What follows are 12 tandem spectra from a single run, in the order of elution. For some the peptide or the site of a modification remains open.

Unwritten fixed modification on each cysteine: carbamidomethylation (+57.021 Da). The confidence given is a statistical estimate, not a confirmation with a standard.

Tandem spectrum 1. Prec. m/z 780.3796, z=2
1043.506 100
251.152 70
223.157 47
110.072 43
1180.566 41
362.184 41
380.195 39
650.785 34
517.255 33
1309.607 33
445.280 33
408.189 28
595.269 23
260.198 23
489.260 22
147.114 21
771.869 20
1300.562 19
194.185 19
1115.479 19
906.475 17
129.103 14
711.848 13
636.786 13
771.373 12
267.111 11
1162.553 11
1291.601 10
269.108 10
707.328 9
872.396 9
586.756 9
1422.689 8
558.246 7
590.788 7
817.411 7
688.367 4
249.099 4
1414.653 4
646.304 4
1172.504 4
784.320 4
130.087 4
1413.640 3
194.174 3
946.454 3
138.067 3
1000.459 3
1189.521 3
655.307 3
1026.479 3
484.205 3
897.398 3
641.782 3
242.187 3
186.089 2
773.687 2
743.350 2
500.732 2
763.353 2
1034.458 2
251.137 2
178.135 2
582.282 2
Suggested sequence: HLEHPEQ[+0.9840]QDGQLK (very strong, 99%)
Identified fragments: imm. H = 110.072, y(1)-H2O = 129.103, y(1)-NH3 = 130.087, y(1) = 147.114, internal-GQ = 186.089, a(2) = 223.157, y(2)-H2O = 242.187, internal-EH-H2O = 249.099, b(2) = 251.152, y(2) = 260.198, internal-EH = 267.111, b(3)-H2O = 362.184, b(3) = 380.195, y(4) = 445.280, internal-PEQ[+0.9840]Q = 484.205, a(4) = 489.260, b(8)++ = 500.732, b(4) = 517.255, b(9)++ = 558.246, b(10)++ = 586.756, y(10)++ = 590.788, b(11)-H2O++ = 641.782, y(11)-H2O++ = 646.304, b(11)++ = 650.785, y(11)++ = 655.307, y(6) = 688.367, b(12)++ = 707.328, y(12)++ = 711.848, b(6) = 743.350, p-H2O++ = 771.373, p-NH3++ = 771.869, y(7) = 817.411, b(7) = 872.396, y(8) = 946.454, b(8) = 1000.459, y(9)-NH3 = 1026.479, y(9) = 1043.506, b(9) = 1115.479, y(10)-H2O = 1162.553, b(10) = 1172.504, y(10) = 1180.566, y(11)-H2O = 1291.601, b(11) = 1300.562, y(11) = 1309.607, b(12) = 1413.640, b(12) iso1 = 1414.653, y(12) = 1422.689

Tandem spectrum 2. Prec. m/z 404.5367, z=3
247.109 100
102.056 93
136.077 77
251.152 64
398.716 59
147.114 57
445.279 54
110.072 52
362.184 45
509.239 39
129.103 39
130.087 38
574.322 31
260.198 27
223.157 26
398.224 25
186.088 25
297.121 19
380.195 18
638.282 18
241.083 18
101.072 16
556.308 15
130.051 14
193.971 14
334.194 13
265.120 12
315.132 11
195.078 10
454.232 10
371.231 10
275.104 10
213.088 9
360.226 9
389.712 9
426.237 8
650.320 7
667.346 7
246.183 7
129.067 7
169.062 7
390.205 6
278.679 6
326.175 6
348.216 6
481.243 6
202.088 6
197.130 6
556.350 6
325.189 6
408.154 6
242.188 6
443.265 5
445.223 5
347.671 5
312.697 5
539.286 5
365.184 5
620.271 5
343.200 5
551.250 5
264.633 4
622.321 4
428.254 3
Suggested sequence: unidentified

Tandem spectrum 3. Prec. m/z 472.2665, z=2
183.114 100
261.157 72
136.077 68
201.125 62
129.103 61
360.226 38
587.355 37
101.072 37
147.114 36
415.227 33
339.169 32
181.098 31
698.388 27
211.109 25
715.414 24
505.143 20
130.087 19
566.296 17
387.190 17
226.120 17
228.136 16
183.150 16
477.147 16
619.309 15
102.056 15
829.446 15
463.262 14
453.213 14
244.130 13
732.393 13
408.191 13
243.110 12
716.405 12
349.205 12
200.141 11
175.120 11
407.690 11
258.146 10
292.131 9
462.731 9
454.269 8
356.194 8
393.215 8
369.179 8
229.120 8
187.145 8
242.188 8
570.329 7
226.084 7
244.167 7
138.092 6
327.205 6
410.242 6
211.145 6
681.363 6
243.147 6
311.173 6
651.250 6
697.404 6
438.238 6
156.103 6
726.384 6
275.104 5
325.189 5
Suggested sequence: Q[+0.9840]VQNLVNK (very strong, 99%)
Identified fragments: imm. Q = 101.072, a(1) = 102.056, y(1)-H2O = 129.103, y(1)-NH3 = 130.087, y(1) = 147.114, a(2) = 201.125, b(2)-H2O = 211.109, b(2) = 229.120, y(2)-H2O = 243.147, y(2)-NH3 = 244.130, y(2) = 261.157, internal-NLV = 327.205, b(3)-H2O = 339.169, internal-QNL = 356.194, y(3) = 360.226, b(4)-H2O = 453.213, p-H2O++ = 463.262, b(5)-H2O = 566.296, y(5)-NH3 = 570.329, y(5) = 587.355, y(6)-NH3 = 698.388, y(6) = 715.414

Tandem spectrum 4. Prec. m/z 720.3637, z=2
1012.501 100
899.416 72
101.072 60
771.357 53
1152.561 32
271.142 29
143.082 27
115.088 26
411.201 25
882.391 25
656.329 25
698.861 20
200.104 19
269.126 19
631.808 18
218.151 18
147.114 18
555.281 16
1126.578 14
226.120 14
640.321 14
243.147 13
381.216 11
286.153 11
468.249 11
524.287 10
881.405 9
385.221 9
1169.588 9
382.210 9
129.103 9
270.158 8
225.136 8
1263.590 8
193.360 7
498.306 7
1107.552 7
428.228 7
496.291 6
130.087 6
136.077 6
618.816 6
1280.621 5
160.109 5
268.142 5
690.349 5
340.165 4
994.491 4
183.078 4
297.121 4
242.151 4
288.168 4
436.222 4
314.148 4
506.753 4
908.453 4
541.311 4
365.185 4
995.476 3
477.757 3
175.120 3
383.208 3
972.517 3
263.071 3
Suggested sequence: AAQR[+0.9840]LQDTSSYAK (very strong, 99%)
Identified fragments: imm. Q = 101.072, a(2) = 115.088, y(1)-H2O = 129.103, y(1)-NH3 = 130.087, imm. Y = 136.077, b(2) = 143.082, y(1) = 147.114, internal-AQ = 200.104, y(2) = 218.151, internal-LQ = 242.151, a(3) = 243.147, b(3) = 271.142, internal-QR[+0.9840] = 286.153, y(3) = 381.216, b(4)-NH3 = 411.201, b(4) = 428.228, y(4) = 468.249, y(9)++ = 506.753, b(5)-NH3 = 524.287, b(5) = 541.311, y(5) = 555.281, y(11)-H2O++ = 640.321, y(6) = 656.329, y(7) = 771.357, y(8)-H2O = 881.405, y(8)-NH3 = 882.391, y(8) = 899.416, y(9)-H2O = 994.491, y(9)-NH3 = 995.476, y(9) = 1012.501, y(10)-NH3 = 1152.561, y(10) = 1169.588, y(11)-NH3 = 1280.621

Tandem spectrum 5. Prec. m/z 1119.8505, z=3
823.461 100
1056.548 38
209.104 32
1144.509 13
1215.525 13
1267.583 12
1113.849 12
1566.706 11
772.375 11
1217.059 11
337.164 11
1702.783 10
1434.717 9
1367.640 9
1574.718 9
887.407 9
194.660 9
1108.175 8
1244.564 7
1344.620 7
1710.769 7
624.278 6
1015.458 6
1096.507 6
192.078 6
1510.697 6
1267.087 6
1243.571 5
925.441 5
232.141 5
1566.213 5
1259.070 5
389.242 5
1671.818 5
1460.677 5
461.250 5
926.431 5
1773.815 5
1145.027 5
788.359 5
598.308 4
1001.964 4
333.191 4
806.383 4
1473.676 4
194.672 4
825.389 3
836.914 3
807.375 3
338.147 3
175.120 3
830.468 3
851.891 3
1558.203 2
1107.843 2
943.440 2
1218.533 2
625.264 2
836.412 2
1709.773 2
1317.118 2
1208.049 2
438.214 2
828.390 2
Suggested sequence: AHQTGETVTGSGTQTQAGATQ[+0.9840]TVEQDSSHQTGR (very strong, 99%)
Identified fragments: y(1) = 175.120, b(2) = 209.104, y(2) = 232.141, y(3) = 333.191, b(3) = 337.164, b(4) = 438.214, y(4) = 461.250, y(5) = 598.308, b(6) = 624.278, y(7) = 772.375, b(8)-H2O = 806.383, b(8)-NH3 = 807.375, b(17)++ = 828.390, y(16)++ = 851.891, y(8) = 887.407, b(9) = 925.441, y(19)++ = 1001.964, y(9) = 1015.458, p-H2O+++ = 1113.849, y(10) = 1144.509, y(22)++ = 1145.027, y(24)-H2O++ = 1208.049, y(24)++ = 1217.059, y(11) = 1243.571, y(11) iso1 = 1244.564, y(25)-NH3++ = 1259.070, y(25)++ = 1267.583, y(26)++ = 1317.118, y(12) = 1344.620, y(27)++ = 1367.640, y(29)++ = 1460.677, y(13) = 1473.676, y(31)-H2O++ = 1566.213, b(16)-H2O = 1566.706, y(14) = 1574.718, y(16) = 1702.783, y(17) = 1773.815

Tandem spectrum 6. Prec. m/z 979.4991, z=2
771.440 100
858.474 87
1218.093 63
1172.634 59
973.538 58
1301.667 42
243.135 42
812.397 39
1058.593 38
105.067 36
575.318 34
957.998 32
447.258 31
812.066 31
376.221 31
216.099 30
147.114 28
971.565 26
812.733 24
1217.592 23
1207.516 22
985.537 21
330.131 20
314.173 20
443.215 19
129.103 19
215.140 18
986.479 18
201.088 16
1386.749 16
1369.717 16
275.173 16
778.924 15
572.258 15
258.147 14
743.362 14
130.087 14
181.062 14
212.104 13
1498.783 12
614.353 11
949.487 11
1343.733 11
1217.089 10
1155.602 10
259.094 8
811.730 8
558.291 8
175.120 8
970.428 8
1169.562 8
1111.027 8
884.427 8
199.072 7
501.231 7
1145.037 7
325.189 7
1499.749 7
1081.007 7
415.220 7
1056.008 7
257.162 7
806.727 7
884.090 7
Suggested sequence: LEAEEGR[+0.9840]NSLSPVQATQK (very strong, 99%)
Identified fragments: y(1)-H2O = 129.103, y(1)-NH3 = 130.087, y(1) = 147.114, internal-EA = 201.088, a(2) = 215.140, b(2) = 243.135, y(2)-H2O = 257.162, y(2)-NH3 = 258.147, internal-EE = 259.094, y(2) = 275.173, b(3) = 314.173, internal-PVQ = 325.189, internal-EAE = 330.131, y(3) = 376.221, a(4) = 415.220, b(4) = 443.215, y(4) = 447.258, y(5)-NH3 = 558.291, b(5) = 572.258, y(5) = 575.318, y(7) = 771.440, y(8) = 858.474, y(9) = 971.565, y(10) = 1058.593, y(11)-NH3 = 1155.602, y(11) = 1172.634, y(13)-NH3 = 1369.717, y(13) = 1386.749

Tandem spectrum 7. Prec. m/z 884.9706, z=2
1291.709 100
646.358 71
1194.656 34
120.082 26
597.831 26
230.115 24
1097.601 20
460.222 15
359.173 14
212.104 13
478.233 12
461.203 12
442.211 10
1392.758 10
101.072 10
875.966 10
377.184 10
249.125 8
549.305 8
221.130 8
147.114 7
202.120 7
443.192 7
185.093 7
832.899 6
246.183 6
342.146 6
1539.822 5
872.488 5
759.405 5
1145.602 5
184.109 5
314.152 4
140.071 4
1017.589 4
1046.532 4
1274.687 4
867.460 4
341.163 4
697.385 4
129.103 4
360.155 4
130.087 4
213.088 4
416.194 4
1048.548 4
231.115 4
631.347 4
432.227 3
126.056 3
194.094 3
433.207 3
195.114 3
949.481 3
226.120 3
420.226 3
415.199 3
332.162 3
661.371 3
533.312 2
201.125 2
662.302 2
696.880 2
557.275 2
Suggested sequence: QTFTPPPQLQQ[+0.9840]QQVK (very weak, 35%) / QTFTPPPQLQQQ[+0.9840]QVK (very weak, 30%) / QTFTPPPQLQQQQ[+0.9840]VK (very weak, 30%)
Identified fragments (first sequence): a(1) = 101.072, imm. F = 120.082, y(1)-H2O = 129.103, y(1)-NH3 = 130.087, y(1) = 147.114, internal-PP = 195.114, a(2) = 202.120, b(2)-H2O = 212.104, b(2)-NH3 = 213.088, internal-TF-CO = 221.130, internal-PQ = 226.120, b(2) = 230.115, internal-TF-H2O = 231.115, y(2) = 246.183, internal-TF = 249.125, b(3)-H2O = 359.173, b(3)-NH3 = 360.155, b(3) = 377.184, internal-PPPQ = 420.226, b(4)-H2O = 460.222, b(4)-NH3 = 461.203, b(4) = 478.233, internal-PPPQL = 533.312, y(9)++ = 549.305, b(5)-H2O = 557.275, y(10)++ = 597.831, y(5) = 631.347, y(11)++ = 646.358, internal-PPPQLQ = 661.371, y(12)++ = 696.880, y(6) = 759.405, y(7) = 872.488, p-H2O++ = 875.966, y(9) = 1097.601, y(10) = 1194.656, y(11)-NH3 = 1274.687, y(11) = 1291.709, y(12) = 1392.758, y(13) = 1539.822

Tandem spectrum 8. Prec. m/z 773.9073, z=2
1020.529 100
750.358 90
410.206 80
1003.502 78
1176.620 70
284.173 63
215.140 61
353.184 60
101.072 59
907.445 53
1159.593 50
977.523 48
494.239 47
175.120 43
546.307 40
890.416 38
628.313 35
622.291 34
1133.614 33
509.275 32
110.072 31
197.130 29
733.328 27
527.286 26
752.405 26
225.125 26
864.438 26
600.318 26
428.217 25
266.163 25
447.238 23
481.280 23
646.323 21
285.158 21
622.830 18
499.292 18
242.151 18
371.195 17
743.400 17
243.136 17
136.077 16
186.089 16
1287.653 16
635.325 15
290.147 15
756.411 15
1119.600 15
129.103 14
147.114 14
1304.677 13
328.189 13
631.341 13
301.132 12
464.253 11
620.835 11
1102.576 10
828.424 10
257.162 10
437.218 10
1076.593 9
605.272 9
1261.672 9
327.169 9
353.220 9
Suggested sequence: ELQGVLR[+0.9840]QQGFDR (very strong, 99%)
Identified fragments: imm. Q = 101.072, y(1) = 175.120, internal-QG = 186.089, a(2) = 215.140, b(2)-H2O = 225.125, internal-LQ = 242.151, b(2) = 243.136, internal-QGV = 285.158, y(2) = 290.147, b(3)-H2O = 353.184, b(3) = 371.195, b(4)-H2O = 410.206, b(4) = 428.217, y(3) = 437.218, y(4) = 494.239, a(5) = 499.292, b(5)-H2O = 509.275, b(5) = 527.286, y(5)-NH3 = 605.272, y(6)-NH3 = 733.328, y(6) = 750.358, y(7)-NH3 = 890.416, y(7) = 907.445, y(8)-NH3 = 1003.502, y(8) = 1020.529, y(9)-NH3 = 1102.576, y(9) = 1119.600, y(10)-NH3 = 1159.593, y(10) = 1176.620, y(11)-NH3 = 1287.653, y(11) = 1304.677

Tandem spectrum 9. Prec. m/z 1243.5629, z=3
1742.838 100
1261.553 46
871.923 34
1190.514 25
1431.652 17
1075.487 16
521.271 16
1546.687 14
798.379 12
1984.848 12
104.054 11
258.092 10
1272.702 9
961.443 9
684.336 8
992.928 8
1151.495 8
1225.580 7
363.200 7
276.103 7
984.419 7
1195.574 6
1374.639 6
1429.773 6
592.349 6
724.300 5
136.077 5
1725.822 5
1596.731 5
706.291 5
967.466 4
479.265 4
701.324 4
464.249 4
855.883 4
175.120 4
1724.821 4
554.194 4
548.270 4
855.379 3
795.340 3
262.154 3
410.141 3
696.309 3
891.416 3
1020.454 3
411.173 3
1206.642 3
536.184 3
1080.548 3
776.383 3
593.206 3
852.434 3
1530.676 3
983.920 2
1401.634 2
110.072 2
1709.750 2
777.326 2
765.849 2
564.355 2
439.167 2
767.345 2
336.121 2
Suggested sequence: QKSKSSQSSTLSHSNRGSMYDGLADNYNYGTTSR via the M+1 peak (very weak, 30%) / Q[+0.9840]KSKSSQSSTLSHSNRGSMYDGLADNYNYGTTSR (very weak, 20%) / QKSKSSQ[+0.9840]SSTLSHSNRGSMYDGLADNYNYGTTSR (very weak, 20%) / QKSKSSQSSTLSHSN[+0.9840]RGSMYDGLADNYNYGTTSR (very weak, 20%)
Identified fragments (first sequence): imm. M = 104.054, imm. H = 110.072, imm. Y = 136.077, y(1) = 175.120, internal-GSM-H2O = 258.092, y(2) = 262.154, internal-GSM = 276.103, internal-YDG = 336.121, y(3) = 363.200, internal-MYD = 410.141, internal-GSMY = 439.167, y(4) = 464.249, y(5) = 521.271, y(6) = 684.336, y(7) = 798.379, y(15)++ = 855.379, y(15)++ iso1 = 855.883, y(8) = 961.443, y(18)-H2O++ = 983.920, y(18)-NH3++ = 984.419, y(18)++ = 992.928, y(9) = 1075.487, y(10) = 1190.514, b(23)-NH3++ = 1225.580, y(11) = 1261.553, y(12) = 1374.639, y(13) = 1431.652, y(14) = 1546.687, y(15) = 1709.750, y(18) = 1984.848

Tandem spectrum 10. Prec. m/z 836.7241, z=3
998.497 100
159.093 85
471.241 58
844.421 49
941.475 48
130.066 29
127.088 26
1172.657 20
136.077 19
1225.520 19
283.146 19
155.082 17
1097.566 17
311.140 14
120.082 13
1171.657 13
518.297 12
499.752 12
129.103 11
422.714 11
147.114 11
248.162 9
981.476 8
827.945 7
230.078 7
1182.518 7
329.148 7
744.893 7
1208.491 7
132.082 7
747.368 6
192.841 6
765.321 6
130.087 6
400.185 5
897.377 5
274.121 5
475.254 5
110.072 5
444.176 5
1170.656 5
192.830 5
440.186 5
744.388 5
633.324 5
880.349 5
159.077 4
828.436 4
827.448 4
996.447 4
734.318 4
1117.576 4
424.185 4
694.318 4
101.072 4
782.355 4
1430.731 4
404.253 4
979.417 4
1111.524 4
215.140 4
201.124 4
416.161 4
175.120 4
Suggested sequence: YFENGK[+43.0058]DVNDWVGPPNDNGVTK (weak, 60%) / [+43.0058]-YFENGKDVNDWVGPPNDNGVTK (weak, 40%)
Identified fragments (first sequence): imm. F = 120.082, internal-GP-CO = 127.088, y(1)-H2O = 129.103, y(1)-NH3 = 130.087, imm. Y = 136.077, y(1) = 147.114, internal-GP = 155.082, imm. W = 159.093, internal-VT = 201.124, internal-ND = 230.078, y(2) = 248.162, a(2) = 283.146, b(2) = 311.140, internal-DVN = 329.148, y(4) = 404.253, internal-NDW = 416.161, y(8)++ = 422.714, internal-PPND = 424.185, b(3) = 440.186, internal-DVND = 444.176, y(9)++ = 471.241, y(10)++ = 499.752, y(5) = 518.297, y(6) = 633.324, y(7) = 747.368, b(6)-NH3 = 765.321, b(6) = 782.355, y(8) = 844.421, b(7)-NH3 = 880.349, b(7) = 897.377, y(9) = 941.475, b(8)-NH3 = 979.417, y(10)-NH3 = 981.476, b(8) = 996.447, y(10) = 998.497, y(11) = 1097.566, b(10)-NH3 = 1208.491, b(10) = 1225.520

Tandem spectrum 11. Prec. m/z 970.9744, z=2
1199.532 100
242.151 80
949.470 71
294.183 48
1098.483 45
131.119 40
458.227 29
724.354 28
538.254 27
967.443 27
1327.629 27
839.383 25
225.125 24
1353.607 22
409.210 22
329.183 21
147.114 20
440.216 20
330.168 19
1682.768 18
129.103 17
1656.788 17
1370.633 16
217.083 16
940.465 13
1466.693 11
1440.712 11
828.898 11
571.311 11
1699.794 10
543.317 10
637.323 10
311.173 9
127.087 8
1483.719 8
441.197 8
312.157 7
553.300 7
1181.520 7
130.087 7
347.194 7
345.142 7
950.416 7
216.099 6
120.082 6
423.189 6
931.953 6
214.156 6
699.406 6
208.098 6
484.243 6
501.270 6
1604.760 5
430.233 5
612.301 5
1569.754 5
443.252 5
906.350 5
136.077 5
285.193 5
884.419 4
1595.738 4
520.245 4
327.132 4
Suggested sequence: LQSELK[+43.0058]TMQDSVEDFK (very strong, 99%)
Identified fragments: imm. F = 120.082, y(1)-H2O = 129.103, y(1)-NH3 = 130.087, y(1) = 147.114, a(2) = 214.156, internal-QS = 216.099, internal-SE = 217.083, b(2)-NH3 = 225.125, b(2) = 242.151, internal-LK[+43.0058] = 285.193, y(2) = 294.183, b(3)-H2O = 311.173, b(3)-NH3 = 312.157, internal-QSE-H2O = 327.132, b(3) = 329.183, internal-SEL = 330.168, internal-QSE = 345.142, y(3) = 409.210, a(4) = 430.233, b(4)-H2O = 440.216, b(4)-NH3 = 441.197, b(4) = 458.227, internal-SELK[+43.0058] = 501.270, y(4)-H2O = 520.245, y(4) = 538.254, a(5) = 543.317, b(5)-H2O = 553.300, b(5) = 571.311, y(5) = 637.323, y(6) = 724.354, y(7) = 839.383, y(8)-NH3 = 950.416, y(8) = 967.443, y(9) = 1098.483, y(10)-H2O = 1181.520, y(10) = 1199.532, y(11)-NH3 = 1353.607, y(11) = 1370.633, y(12)-NH3 = 1466.693, y(12) = 1483.719, y(13)-NH3 = 1595.738, y(14)-NH3 = 1682.768, y(14) = 1699.794

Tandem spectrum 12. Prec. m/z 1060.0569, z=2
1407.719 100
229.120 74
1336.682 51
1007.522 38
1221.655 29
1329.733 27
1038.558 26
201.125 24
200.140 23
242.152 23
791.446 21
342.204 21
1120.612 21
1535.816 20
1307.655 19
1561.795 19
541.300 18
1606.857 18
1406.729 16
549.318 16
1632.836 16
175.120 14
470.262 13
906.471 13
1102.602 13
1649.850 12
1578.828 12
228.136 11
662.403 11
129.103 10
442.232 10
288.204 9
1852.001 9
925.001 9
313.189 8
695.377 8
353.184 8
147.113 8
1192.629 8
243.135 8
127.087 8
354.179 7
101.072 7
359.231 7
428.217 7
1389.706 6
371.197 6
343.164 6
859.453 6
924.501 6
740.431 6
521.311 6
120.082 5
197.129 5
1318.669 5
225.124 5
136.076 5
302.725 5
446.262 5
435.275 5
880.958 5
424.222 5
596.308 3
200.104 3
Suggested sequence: VELQAK[+43.0058]ADTLTDEINFLR (very strong, 99%)
Identified fragments: imm. Q = 101.072, imm. F = 120.082, y(1) = 175.120, internal-QA = 200.104, internal-IN-CO = 200.140, a(2) = 201.125, internal-EL-H2O = 225.124, internal-IN = 228.136, b(2) = 229.120, internal-LQ = 242.152, internal-EL = 243.135, y(2) = 288.204, internal-LQA = 313.189, b(3) = 342.204, internal-ELQ-H2O = 353.184, internal-ELQ = 371.197, y(3) = 435.275, internal-ELQA = 442.232, b(4) = 470.262, b(5) = 541.300, y(4) = 549.318, y(5) = 662.403, b(6)-NH3 = 695.377, y(6) = 791.446, y(7) = 906.471, y(8) = 1007.522, y(9)-H2O = 1102.602, y(9) = 1120.612, y(10) = 1221.655, y(11)-H2O = 1318.669, y(11) = 1336.682, y(12)-H2O = 1389.706, y(12) = 1407.719, y(13)-NH3 = 1561.795, y(13) = 1578.828, y(14)-NH3 = 1632.836, y(14) = 1649.850

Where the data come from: Organism: Homo sapiens. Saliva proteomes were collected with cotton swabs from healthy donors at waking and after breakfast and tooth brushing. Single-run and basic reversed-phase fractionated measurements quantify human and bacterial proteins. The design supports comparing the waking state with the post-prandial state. The sample: material: saliva; clinical group: healthy. The proteins were cleaved with trypsin. Fragmentation | HCD.